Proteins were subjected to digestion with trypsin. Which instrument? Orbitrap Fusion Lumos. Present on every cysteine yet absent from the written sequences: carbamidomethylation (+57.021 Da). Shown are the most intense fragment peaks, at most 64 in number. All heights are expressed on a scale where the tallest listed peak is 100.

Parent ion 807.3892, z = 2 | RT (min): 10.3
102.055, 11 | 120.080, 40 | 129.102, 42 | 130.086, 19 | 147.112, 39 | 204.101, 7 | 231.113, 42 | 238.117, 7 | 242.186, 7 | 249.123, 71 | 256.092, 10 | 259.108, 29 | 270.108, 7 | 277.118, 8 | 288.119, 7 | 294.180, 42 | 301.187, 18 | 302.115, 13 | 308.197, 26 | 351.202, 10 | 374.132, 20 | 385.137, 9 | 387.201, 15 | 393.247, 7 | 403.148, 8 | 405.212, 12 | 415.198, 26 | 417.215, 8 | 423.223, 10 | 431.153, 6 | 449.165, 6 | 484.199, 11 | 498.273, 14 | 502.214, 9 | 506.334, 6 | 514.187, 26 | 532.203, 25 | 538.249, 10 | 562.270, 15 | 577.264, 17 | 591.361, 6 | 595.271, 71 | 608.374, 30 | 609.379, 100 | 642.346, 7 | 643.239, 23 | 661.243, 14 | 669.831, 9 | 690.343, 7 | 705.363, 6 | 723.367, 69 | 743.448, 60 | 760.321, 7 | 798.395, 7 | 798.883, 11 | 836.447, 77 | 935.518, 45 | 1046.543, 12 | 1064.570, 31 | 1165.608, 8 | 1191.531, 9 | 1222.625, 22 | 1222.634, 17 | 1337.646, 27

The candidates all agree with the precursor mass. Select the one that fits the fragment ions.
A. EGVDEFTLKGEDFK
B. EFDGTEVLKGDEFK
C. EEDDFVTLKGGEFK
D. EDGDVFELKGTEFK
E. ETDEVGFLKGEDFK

Choose B, EFDGTEVLKGDEFK.

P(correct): 0.99
Fragment assignments:
y1 147.112
y2 294.180
y3 423.223
y4 538.249
y5 595.271
y6 723.367
y7 836.447
y8 935.518
y9 1064.570
y10 1165.608
y11 1222.634
y12 1337.646
b2 277.118
b4 449.165
y1-H2O 129.102
y1-NH3 130.086
y3-H2O 405.212
y5-H2O 577.264
y6-H2O 705.363
y9-H2O 1046.543
b2-H2O 259.108
b3-H2O 374.132
b4-H2O 431.153
b5-H2O 532.203
b6-H2O 661.243
b7-H2O 760.321
a1 102.055
a2 249.123
internal LK 242.186
internal GTE-H2O 270.108
internal GTE 288.119
internal DGTE 403.148
imm(F) 120.080